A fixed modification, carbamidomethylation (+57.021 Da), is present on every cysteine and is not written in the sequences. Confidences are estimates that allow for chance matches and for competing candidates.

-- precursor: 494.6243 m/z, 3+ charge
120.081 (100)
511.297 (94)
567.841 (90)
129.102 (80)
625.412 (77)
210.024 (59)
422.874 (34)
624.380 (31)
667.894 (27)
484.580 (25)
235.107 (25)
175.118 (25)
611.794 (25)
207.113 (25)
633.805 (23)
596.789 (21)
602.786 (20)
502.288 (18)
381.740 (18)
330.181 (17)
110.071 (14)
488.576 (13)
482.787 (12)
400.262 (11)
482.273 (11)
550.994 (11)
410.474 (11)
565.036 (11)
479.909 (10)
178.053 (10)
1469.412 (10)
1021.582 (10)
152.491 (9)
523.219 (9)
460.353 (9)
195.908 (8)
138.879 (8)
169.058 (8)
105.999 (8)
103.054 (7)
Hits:
- FSILGTTHPKPKR, probability 99%
Modified residues: none | Formula: C68H112N20O17 | Error: -0.2 ppm | Intensity explained: 57% | Backbone bonds with an ion: 9 of 12 | Stretches of unproven order: P9-K10, P11-K12
Identified fragments: y1 +R at 175.118; y3 +PK at 400.262; y5 +PK at 625.412; y6++ +H at 381.740; y8++ +TT at 482.787; y9 +G at 1021.582; y9++ at 511.297; y10++ +L at 567.841; y11++ +I at 624.380; y12++ +S at 667.894; b2 +FS at 235.107; y9-H2O++ at 502.288; b3-H2O at 330.181; a2 at 207.113; imm H at 110.071; imm F at 120.081

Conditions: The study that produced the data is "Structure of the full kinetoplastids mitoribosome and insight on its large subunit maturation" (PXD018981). Organisms in this study: Leishmania tarentolae and Trypanosoma cruzi cruzi. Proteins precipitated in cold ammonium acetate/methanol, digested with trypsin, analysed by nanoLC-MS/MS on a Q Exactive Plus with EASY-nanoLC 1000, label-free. The digest was prepared with trypsin.